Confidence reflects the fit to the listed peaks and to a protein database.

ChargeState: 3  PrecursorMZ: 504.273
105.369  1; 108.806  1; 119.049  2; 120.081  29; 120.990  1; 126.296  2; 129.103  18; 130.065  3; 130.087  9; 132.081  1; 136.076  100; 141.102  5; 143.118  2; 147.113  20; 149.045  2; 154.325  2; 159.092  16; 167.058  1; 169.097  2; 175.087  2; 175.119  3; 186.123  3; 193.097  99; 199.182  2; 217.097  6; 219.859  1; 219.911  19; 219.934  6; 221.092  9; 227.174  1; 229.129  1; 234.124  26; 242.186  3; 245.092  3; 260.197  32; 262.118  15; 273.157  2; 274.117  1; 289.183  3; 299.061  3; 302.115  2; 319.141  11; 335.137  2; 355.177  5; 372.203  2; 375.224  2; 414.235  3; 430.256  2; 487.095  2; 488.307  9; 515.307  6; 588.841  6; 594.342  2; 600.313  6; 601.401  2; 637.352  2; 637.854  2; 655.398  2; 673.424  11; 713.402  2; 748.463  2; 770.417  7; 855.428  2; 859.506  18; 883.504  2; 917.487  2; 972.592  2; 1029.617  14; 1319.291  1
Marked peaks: 147.11 [y1]; 260.20 [y2]; 375.22 [y3]; 488.31 [y4]; 673.42 [y5]; 859.51 [y6]; 430.26 [y6++]; 972.59 [y7]; 1029.62 [y8]; 515.31 [y8++]; 588.84 [y9++]; 221.09 [b2]; 335.14 [b3]; 129.10 [y1-H2O]; 130.09 [y1-NH3]; 242.19 [y2-H2O]; 637.35 [y10-NH3++]; 193.10 [a2]; 234.12 [internal-NF-CO]; 262.12 [internal-NF]; 319.14 [internal-NFG]; 372.20 [internal-WK[Carbamidomethyl]]; 414.24 [internal-K[Carbamidomethyl]LD]; 600.31 [internal-WK[Carbamidomethyl]LD]; 120.08 [imm(F)]; 136.08 [imm(Y)]; 159.09 [imm(W)]; 637.85 [y10-NH3++ isotope]
Peptide matches:
1. GYNFGLWK[Carbamidomethyl]LDLK: probable, 90%
Mods: carbamidomethylation on K8 | Calculated monoisotopic mass: 1509.7980 Da | Backbone bonds with an ion: 10 of 11 | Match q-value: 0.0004 | Protein: Voltage-dependent anion-selective channel (porin, Q94920) | Residues: 20-31 | Protein's organism: Drosophila melanogaster | Observed mass: 1509.797 Da | Stretches of unproven order: G1-Y2

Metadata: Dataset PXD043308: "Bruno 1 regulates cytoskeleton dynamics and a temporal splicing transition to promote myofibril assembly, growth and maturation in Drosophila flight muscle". The sample was prepared from Drosophila melanogaster. Sample conditions: material: flight muscle. Enzyme: trypsin. Mass spectrometer Q Exactive HF, fragmentation HCD.